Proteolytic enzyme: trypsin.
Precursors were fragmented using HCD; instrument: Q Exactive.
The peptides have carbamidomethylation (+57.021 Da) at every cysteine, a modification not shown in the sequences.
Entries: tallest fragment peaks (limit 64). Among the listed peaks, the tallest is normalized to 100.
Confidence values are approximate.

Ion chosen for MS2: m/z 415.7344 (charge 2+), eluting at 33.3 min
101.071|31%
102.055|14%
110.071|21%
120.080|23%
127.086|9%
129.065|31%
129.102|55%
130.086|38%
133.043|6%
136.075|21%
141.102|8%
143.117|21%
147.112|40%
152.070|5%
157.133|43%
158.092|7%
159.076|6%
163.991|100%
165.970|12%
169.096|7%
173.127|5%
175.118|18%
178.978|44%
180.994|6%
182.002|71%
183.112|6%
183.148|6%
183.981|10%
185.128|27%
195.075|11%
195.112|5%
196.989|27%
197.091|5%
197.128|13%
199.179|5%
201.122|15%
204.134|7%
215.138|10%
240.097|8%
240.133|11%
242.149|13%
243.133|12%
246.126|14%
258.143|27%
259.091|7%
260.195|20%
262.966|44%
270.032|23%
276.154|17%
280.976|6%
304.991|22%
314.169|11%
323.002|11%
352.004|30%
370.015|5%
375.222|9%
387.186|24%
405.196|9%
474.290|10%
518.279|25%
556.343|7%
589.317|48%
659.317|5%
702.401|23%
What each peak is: 147.112 y1, 276.154 y2, 405.196 y3, 518.279 y4, 589.317 y5, 702.401 y6, 129.065 b2, 242.149 b3, 129.102 y1-H2O, 130.086 y1-NH3, 258.143 y2-H2O, 387.186 y3-H2O, 101.071 a2, 314.169 int ALE, 102.055 Imm-E
Call: GALALEEK
Certainty: strong
Modifications: none | Error: -0.3 ppm | Cleavages seen: 6 of 7